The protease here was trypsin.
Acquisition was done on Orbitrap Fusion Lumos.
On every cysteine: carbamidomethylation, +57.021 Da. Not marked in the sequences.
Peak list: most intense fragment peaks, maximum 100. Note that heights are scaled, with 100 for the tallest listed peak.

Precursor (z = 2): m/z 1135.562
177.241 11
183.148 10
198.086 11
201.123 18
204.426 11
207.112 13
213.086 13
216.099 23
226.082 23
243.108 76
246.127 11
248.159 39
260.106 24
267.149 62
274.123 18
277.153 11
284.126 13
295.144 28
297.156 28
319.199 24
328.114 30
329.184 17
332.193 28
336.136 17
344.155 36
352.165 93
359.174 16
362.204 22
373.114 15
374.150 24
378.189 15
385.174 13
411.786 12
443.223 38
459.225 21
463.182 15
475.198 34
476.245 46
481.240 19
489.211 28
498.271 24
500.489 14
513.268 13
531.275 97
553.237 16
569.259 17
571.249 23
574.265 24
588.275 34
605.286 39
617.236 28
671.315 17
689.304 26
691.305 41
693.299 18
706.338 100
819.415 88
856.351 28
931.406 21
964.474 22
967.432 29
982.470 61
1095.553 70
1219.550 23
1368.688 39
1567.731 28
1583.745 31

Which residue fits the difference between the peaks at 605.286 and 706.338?
Subtraction gives 101.052, which matches the residue mass of threonine (T) (101.048).

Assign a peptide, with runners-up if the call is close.
VTNQMLNTCILYLTENNTK
How sure: very strong, 99%

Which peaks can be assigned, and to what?
706.338 y6 | 819.415 y7 | 1095.553 y9 | 982.470 y8 | 476.245 y4 | 605.286 y5 | 1368.688 y11 | 248.159 y2 | 443.223 b4 | 344.155 internal TNQ | 475.198 internal TNQM | 1583.745 y13 | 297.156 b3-H2O | 489.211 internal LNTC | 689.304 y6-NH3 | 574.265 b5 | 374.150 internal NQM | 964.474 y8-H2O | 362.204 y3 | 459.225 y4-NH3 | 201.123 b2 | 359.174 internal MLN

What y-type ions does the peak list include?
y2, y3, y4, y5, y6, y7, y8, y9, y11 and y13.